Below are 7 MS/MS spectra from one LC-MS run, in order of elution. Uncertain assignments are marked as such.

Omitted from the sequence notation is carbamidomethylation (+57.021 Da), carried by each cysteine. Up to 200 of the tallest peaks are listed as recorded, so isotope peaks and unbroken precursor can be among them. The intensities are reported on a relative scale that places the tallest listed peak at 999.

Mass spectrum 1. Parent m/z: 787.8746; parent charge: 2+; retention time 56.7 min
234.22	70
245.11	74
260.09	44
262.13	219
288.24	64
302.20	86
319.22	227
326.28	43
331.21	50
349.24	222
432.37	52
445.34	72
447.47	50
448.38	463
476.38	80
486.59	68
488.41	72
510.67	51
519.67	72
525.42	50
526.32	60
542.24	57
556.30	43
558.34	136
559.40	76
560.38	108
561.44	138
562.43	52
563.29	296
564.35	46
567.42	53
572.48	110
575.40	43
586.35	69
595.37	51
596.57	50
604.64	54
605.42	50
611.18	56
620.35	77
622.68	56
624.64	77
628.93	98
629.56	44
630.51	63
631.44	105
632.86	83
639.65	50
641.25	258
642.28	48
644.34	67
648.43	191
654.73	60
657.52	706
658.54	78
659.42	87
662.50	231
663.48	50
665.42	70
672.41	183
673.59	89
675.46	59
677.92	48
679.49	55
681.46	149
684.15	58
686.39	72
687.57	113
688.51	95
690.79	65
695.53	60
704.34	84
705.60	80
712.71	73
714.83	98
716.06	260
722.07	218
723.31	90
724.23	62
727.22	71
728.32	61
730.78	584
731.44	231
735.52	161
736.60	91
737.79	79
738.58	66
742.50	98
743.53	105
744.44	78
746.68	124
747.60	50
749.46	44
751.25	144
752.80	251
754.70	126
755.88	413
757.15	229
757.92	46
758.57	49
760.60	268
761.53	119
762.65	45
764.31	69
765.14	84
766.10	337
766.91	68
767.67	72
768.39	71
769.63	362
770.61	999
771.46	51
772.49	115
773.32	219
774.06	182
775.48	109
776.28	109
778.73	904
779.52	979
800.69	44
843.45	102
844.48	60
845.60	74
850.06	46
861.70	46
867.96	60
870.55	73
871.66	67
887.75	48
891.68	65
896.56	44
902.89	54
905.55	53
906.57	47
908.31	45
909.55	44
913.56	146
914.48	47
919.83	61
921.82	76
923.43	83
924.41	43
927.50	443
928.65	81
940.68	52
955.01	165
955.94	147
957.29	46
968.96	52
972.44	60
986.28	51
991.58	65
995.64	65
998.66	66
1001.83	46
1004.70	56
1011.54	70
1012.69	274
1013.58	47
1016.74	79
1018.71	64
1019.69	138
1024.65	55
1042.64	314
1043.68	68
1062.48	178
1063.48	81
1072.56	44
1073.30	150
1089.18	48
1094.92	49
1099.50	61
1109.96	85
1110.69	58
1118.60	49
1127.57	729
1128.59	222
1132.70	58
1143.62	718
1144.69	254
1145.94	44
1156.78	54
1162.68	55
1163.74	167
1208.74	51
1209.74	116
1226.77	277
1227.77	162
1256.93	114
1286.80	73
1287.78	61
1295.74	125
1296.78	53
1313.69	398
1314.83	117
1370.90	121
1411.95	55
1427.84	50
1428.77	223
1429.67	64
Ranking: {"NFGLTDHQVDVSDK": 0.99}
Explained intensity: 38%
Bond coverage: 11 of 13
Organism: Staphylococcus aureus
Neutral mass: 1573.735 Da
Annotated peaks: 778.73: precursor-H2O^2+ | 1127.57: b10 | 1143.62: y10 | 657.52: y12^2+ or b12^2+ | 730.78: y13^2+ | 448.38: y4 | 927.50: y8 | 1313.69: y12 | 1042.64: y9 | 563.29: y5 | 1226.77: b11 | 1012.69: b9 | 1144.69: y10 iso1 | 662.50: y6 | 319.22: b3 | 1428.77: b13 | 349.24: y3 | 1128.59: b10 iso1 | 262.13: y2 or b2 | 648.43: b6 | 1227.77: b11 iso1 | 913.56: b8 | 1295.74: b12-H2O or y12-H2O | 1314.83: y12 iso1 | 772.49: y7-H2O | 572.48: y10^2+ | 631.44: b6-NH3 | 628.93: y11^2+ | 302.20: b3-NH3 | 928.65: y8 iso1 | 768.39: b7-NH3 | 234.22: a2 | 1043.68: y9 iso1 | 995.64: b9-NH3 | 1429.67: b13 iso1 | 432.37: b4 | 1208.74: b11-H2O | 663.48: y6 iso1 | 914.48: b8 iso1 | 1013.58: b9 iso1 | 564.35: y5 iso1 | 896.56: b8-NH3

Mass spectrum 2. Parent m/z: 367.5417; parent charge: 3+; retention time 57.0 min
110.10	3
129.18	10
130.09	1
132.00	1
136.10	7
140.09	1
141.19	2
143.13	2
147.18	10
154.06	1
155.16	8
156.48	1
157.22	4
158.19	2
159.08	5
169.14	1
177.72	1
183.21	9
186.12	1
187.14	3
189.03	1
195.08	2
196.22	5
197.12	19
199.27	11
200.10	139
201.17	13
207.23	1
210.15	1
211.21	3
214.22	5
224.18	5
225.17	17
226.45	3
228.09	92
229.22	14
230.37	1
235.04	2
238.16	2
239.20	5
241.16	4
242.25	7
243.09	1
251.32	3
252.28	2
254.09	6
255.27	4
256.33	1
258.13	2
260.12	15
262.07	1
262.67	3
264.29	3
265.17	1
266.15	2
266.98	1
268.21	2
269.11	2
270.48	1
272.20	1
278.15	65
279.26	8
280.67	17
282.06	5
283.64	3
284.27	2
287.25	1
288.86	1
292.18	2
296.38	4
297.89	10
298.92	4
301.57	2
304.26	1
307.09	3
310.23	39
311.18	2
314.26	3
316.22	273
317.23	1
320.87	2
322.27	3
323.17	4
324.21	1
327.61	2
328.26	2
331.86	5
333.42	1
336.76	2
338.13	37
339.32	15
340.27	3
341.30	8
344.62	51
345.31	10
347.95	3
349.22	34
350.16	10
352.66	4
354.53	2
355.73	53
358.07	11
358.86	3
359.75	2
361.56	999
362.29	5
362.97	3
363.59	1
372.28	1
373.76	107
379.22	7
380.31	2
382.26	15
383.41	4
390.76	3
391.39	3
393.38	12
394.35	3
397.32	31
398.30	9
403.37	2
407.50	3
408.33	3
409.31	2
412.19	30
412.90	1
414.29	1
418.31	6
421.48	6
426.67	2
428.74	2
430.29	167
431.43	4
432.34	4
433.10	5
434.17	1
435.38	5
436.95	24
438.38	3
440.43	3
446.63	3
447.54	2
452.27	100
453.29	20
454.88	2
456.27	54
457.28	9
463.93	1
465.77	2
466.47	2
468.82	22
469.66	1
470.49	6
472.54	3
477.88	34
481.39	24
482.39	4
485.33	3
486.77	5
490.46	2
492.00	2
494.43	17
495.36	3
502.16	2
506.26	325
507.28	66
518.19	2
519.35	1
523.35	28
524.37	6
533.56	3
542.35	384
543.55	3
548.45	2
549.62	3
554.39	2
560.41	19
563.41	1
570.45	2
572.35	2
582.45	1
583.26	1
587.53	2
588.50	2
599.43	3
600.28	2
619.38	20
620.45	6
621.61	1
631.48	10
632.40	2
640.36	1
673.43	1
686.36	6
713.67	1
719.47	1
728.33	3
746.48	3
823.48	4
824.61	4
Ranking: {"QLLDAYHIK": 0.99}
Explained intensity: 47%
Bond coverage: 4 of 8
Organism: Staphylococcus aureus
Neutral mass: 1099.603 Da
Annotated peaks: 361.56: precursor-H2O^3+ | 316.22: y5^2+ | 430.29: y7^2+ | 373.76: y6^2+ | 452.27: b4-H2O | 338.13: b3-NH3 | 397.32: y3 | 412.19: b7-H2O^2+ | 523.35: b5-H2O | 468.82: b8-H2O^2+ | 453.29: b4-H2O iso1 | 398.30: y3 iso1 | 524.37: b5-H2O iso1

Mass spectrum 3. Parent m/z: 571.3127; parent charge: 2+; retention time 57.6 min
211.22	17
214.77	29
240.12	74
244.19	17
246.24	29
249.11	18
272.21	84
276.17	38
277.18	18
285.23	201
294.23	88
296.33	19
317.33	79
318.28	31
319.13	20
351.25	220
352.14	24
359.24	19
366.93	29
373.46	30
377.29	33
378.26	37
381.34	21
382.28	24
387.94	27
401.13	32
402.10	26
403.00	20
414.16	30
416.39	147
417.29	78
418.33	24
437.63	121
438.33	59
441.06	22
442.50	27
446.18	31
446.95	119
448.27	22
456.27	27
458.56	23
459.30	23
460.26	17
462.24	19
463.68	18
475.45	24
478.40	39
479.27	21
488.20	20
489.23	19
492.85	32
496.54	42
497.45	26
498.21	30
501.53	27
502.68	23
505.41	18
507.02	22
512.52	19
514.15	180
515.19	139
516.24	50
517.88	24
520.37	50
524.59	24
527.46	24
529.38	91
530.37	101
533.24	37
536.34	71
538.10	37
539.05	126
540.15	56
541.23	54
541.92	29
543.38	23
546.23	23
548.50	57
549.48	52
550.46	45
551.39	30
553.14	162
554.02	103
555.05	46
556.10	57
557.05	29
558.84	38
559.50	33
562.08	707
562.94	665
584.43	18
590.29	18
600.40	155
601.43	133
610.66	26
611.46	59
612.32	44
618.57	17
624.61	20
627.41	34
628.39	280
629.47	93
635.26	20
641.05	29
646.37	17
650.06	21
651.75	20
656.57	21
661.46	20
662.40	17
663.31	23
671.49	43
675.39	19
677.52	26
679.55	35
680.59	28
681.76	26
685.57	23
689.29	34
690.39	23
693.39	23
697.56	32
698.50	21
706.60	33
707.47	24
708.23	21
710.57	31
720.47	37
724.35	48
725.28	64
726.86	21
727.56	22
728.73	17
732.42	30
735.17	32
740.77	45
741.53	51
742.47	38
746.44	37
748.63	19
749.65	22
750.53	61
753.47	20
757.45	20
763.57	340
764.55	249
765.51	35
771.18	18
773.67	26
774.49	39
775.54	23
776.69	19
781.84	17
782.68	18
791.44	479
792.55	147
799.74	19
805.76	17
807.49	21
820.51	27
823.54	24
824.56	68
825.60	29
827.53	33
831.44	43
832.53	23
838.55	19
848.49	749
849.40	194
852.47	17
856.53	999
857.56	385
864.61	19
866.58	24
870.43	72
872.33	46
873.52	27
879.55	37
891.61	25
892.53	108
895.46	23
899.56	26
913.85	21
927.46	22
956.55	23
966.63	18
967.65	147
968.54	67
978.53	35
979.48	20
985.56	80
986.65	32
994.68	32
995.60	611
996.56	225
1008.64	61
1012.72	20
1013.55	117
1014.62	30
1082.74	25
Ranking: {"RLMNLYGFK": 0.99}
Explained intensity: 32%
Bond coverage: 6 of 8
Organism: Staphylococcus aureus
Neutral mass: 1140.611 Da
Annotated peaks: 848.49: b7 | 562.08: precursor-H2O^2+ | 995.60: b8 | 791.44: b6 | 628.39: b5 | 996.56: b8 iso1 | 351.25: y3 | 849.40: b7 iso1 | 514.15: y4 | 600.40: a5 | 792.55: b6 iso1 | 629.47: b5 iso1 | 294.23: y2 | 985.56: y8 | 831.44: b7-NH3 | 978.53: b8-NH3 | 627.41: y5 | 986.65: y8 iso1 | 352.14: y3 iso1 | 832.53: b7-NH3 iso1 | 979.48: b8-NH3 iso1

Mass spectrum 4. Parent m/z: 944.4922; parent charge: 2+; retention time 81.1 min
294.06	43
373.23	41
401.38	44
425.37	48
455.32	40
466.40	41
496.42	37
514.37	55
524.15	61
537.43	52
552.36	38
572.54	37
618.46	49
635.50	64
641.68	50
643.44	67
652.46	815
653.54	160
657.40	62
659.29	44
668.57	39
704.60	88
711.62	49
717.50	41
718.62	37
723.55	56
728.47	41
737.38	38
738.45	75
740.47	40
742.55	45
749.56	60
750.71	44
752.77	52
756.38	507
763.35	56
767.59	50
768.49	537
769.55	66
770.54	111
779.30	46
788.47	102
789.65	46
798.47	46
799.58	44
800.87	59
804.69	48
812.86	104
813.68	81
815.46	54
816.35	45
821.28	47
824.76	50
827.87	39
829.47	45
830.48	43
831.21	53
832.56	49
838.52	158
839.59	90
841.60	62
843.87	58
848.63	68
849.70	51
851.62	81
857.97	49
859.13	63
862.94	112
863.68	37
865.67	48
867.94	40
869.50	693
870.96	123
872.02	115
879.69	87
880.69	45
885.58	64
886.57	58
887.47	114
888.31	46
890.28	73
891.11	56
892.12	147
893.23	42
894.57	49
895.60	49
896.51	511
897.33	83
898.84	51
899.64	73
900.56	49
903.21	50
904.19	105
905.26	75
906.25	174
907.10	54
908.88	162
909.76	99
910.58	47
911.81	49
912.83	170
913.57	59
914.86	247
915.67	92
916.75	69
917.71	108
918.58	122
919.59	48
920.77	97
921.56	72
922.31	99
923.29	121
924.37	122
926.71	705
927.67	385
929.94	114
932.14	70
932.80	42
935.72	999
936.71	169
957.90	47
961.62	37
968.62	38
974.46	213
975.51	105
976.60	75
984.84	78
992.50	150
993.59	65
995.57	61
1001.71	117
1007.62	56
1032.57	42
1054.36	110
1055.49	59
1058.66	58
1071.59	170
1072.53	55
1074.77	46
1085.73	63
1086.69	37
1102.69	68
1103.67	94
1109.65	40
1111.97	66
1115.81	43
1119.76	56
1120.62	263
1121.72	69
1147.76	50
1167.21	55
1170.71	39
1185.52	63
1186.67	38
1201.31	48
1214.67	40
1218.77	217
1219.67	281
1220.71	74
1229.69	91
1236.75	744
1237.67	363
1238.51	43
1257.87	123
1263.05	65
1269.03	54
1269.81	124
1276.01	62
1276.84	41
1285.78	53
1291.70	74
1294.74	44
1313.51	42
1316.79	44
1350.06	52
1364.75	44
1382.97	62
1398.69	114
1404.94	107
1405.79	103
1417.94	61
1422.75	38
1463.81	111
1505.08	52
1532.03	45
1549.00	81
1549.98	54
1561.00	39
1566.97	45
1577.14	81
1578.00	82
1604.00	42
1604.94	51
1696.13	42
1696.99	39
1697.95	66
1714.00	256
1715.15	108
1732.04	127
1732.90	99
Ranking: {"RPLVCFFSNDLNIHR": 0.70, "something unlisted": 0.30}
Neutral mass: 1886.970 Da
Annotated peaks: 935.72: precursor-H2O^2+ | 652.46: y5 | 1236.75: b10 | 756.38: b6-NH3 | 1237.67: b10 iso1 | 1219.67: b10-NH3 | 1714.00: b14 | 1218.77: b10-H2O | 653.54: y5 iso1 | 1732.04: y14 | 1463.81: b12 | 1715.15: b14 iso1 | 1732.90: y14 iso1 | 920.77: b7 | 1103.67: b9-H2O | 1220.71: b10-NH3 iso1 | 749.56: y6-H2O | 1007.62: b8 | 767.59: y6 | 425.37: y3 | 466.40: b4 | 968.62: y8 | 1422.75: y11

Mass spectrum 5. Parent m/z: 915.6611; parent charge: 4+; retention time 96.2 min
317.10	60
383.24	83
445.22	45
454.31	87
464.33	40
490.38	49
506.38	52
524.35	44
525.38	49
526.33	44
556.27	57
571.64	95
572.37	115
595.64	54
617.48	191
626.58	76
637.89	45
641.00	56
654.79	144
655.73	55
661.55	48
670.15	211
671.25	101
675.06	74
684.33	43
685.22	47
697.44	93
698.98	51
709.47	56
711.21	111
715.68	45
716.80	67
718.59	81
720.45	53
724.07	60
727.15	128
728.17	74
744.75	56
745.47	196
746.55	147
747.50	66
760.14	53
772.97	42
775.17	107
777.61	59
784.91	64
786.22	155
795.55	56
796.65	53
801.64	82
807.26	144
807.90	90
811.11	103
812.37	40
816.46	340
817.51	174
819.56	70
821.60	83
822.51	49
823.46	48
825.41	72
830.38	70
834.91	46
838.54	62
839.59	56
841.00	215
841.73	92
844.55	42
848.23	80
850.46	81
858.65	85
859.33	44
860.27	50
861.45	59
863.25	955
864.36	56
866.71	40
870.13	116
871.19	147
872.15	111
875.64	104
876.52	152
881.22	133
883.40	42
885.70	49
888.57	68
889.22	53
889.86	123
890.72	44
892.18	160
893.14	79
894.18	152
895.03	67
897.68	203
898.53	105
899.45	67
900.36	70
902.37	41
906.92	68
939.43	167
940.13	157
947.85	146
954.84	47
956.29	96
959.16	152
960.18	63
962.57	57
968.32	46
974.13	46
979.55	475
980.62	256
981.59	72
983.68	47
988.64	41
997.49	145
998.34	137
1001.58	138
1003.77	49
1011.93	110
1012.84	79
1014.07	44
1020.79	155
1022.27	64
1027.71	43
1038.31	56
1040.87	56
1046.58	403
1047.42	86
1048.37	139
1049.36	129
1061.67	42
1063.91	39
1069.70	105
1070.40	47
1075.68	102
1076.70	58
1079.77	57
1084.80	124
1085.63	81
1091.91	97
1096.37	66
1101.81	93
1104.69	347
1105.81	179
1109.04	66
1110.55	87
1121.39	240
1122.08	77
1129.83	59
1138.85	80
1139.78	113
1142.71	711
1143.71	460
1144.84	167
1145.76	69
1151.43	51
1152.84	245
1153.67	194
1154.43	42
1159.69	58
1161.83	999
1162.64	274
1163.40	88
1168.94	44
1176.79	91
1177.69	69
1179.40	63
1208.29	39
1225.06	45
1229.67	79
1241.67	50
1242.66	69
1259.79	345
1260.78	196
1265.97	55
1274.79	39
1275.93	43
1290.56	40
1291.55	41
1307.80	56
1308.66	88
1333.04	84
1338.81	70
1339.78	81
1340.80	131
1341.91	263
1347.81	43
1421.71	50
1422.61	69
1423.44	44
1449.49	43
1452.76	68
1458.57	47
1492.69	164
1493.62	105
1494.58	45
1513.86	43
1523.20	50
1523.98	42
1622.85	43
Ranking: {"SPDSHFDFDMELAKEQSQDNPVYYAQYAHAR": 0.99}
Explained intensity: 34%
Bond coverage: 18 of 30
Organism: Staphylococcus aureus
Neutral mass: 3658.615 Da
Annotated peaks: 1161.83: b20^2+ | 1142.71: y9 | 979.55: y8 | 1143.71: y9 iso1 | 1046.58: y26^3+ | 1104.69: b19^2+ | 1259.79: b22^2+ | 816.46: y7 | 980.62: y8 iso1 | 670.15: y11^2+ | 745.47: y6 | 617.48: y5 | 817.51: y7 iso1 | 939.43: b16^2+ | 1492.69: b13 | 892.18: y15^2+ | 1020.79: y17^2+ | 959.16: y24^3+ | 654.79: b11^2+ | 727.15: y12^2+ | 1084.80: y18^2+ | 1493.62: b13 iso1 | 875.64: b15^2+ | 811.11: b14^2+ | 956.29: y16^2+ | 1176.79: y20^2+ | 1308.66: b11 | 454.31: y4 | 383.24: y3 | 1338.81: y11 | 1452.76: y12 | 1241.67: y10 | 1421.71: b12 | 524.35: b5 | 1290.56: b11-H2O

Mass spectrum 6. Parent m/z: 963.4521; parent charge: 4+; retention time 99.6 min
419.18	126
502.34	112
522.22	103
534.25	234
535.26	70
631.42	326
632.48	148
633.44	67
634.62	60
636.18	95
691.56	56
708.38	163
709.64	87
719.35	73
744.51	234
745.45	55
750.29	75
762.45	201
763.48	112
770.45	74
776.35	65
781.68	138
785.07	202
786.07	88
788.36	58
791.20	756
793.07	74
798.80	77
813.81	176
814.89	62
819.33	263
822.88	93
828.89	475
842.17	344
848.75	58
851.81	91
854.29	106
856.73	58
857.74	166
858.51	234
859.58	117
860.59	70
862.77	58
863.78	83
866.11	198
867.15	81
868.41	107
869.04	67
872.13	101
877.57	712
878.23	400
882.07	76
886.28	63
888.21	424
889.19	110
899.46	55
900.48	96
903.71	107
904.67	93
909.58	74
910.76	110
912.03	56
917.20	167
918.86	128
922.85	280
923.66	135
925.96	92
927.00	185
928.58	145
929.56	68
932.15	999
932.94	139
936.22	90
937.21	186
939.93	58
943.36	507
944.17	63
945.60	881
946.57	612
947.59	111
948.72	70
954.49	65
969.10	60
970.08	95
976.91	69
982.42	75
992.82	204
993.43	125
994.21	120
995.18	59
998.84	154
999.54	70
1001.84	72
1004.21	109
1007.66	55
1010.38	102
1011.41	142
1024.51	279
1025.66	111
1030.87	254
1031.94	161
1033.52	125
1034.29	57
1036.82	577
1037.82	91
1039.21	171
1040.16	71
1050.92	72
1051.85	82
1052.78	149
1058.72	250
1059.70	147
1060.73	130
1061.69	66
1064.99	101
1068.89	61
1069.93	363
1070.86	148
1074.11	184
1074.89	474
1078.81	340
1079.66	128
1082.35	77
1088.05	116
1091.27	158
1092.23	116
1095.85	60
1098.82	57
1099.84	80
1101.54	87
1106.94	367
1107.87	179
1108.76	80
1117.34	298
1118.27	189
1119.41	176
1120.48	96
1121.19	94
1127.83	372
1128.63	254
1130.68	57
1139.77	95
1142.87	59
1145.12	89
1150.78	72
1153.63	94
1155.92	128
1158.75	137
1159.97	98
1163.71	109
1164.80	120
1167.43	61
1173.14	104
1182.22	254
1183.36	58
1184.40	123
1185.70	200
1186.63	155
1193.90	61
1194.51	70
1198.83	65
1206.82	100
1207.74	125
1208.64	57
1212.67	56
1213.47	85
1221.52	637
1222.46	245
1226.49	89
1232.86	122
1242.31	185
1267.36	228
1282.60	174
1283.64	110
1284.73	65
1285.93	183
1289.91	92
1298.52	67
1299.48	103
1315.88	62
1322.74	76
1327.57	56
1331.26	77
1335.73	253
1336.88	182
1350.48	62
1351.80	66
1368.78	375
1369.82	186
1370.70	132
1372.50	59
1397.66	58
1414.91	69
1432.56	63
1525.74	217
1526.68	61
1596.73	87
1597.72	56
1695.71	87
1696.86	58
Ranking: {"RFDDVEFDEEQDAVHEDRHIFYLSNIENNVR": 0.99}
Explained intensity: 37%
Bond coverage: 21 of 30
Organism: Staphylococcus aureus
Neutral mass: 3849.779 Da
Annotated peaks: 932.15: b22^3+ | 945.60: y8 | 877.57: b21^3+ | 1221.52: y20^2+ or y10 | 946.57: y8 iso1 | 1036.82: b25^3+ | 943.36: y23^3+ | 888.21: y14^2+ | 1368.78: y11 | 1106.94: y27^3+ | 1078.81: y17^2+ | 631.42: y5 | 1117.34: b18^2+ or b27^3+ | 1024.51: b8 | 1058.72: y9 | 534.25: b4 | 858.51: y7 | 744.51: y6 | 1525.74: b12 | 762.45: b6 | 1185.70: b19^2+ | 1369.82: y11 iso1 | 1242.31: b20^2+ | 1282.60: b10 | 1039.21: b17^2+ | 917.20: b15^2+ | 632.48: y5 iso1 | 1059.70: y9 iso1 | 419.18: b3 | 859.58: y7 iso1 | 502.34: y4 | 1025.66: b8 iso1 | 1283.64: b10 iso1 | 1163.71: y19^2+ | 1153.63: b9 | 1695.71: b14 | 1596.73: b13 | 909.58: b7 | 535.26: b4 iso1 | 1526.68: b12 iso1 | 1696.86: b14 iso1 | 1597.72: b13 iso1

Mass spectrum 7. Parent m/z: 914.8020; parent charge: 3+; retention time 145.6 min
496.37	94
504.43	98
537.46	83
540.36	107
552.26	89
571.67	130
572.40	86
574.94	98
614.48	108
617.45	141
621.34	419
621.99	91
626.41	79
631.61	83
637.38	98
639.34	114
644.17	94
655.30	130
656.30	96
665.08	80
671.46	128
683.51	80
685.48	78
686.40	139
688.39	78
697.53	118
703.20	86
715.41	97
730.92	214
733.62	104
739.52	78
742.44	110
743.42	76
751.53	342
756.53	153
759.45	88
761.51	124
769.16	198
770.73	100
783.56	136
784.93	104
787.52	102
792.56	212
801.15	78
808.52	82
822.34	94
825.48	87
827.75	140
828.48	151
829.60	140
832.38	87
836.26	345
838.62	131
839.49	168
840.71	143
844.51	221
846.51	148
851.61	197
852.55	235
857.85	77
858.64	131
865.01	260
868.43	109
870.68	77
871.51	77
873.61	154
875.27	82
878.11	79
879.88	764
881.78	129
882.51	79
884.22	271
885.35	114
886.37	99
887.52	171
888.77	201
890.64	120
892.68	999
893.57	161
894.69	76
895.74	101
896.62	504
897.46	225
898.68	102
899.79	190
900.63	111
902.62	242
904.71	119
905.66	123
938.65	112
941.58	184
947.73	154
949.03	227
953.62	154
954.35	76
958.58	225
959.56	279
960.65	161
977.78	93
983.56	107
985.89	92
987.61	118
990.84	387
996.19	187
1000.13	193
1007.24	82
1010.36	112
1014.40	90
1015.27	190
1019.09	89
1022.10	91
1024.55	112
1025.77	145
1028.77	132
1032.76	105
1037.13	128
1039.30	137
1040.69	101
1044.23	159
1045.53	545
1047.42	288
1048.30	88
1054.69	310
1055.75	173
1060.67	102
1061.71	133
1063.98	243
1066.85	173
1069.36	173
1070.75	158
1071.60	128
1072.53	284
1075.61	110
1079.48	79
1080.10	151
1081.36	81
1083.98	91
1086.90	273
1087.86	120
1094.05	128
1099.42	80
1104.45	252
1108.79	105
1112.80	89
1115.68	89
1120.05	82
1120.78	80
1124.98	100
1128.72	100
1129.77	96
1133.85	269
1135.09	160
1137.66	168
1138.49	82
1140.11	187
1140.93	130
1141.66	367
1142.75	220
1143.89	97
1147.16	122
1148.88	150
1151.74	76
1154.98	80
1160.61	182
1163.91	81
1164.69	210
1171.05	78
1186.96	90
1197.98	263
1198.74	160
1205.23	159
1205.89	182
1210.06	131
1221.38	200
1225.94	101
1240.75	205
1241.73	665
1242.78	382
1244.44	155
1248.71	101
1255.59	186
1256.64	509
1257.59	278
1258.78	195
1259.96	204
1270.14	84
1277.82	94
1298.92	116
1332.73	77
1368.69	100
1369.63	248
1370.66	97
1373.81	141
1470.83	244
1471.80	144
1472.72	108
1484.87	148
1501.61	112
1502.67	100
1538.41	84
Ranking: {"TEAGGDALMILSVDQPVSNNIIDELK": 0.99}
Explained intensity: 19%
Bond coverage: 12 of 25
Organism: Staphylococcus aureus
Neutral mass: 2741.384 Da
Annotated peaks: 892.68: y16^2+ | 1241.73: y11 | 1045.53: y9 | 1256.64: y24^2+ | 1242.78: y11 iso1 | 836.26: y15^2+ | 751.53: b15^2+ | 1054.69: b21-H2O^2+ | 1072.53: b11 | 1369.63: y12 | 949.03: y17^2+ | 958.58: y8 | 844.51: y7 | 792.56: y14^2+ | 617.45: y5 | 715.41: b8 | 1370.66: y12 iso1 | 685.48: y12^2+

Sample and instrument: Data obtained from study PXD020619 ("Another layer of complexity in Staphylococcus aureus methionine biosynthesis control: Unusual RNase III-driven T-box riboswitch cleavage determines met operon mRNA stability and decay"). The origin of the sample is Staphylococcus aureus subsp. aureus str. Newman. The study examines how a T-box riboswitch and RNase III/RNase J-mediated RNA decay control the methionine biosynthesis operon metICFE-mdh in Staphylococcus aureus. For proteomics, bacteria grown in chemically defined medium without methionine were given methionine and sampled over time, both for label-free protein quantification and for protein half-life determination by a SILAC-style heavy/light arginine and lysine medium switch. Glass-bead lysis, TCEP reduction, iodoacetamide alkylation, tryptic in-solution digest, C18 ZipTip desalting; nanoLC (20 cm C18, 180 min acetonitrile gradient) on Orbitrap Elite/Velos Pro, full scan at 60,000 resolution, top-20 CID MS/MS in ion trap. Sample details: strain: Newman; material: cells; medium: chemically defined medium without methionine; treatment: methionine addition after methionine deprivation; dose: 10 mM methionine; time: 240 min after methionine addition; method: Orbitrap Elite, label-free. Digestion: trypsin. Fragmentation method: CID. Fragment tolerance: 0.5 m/z.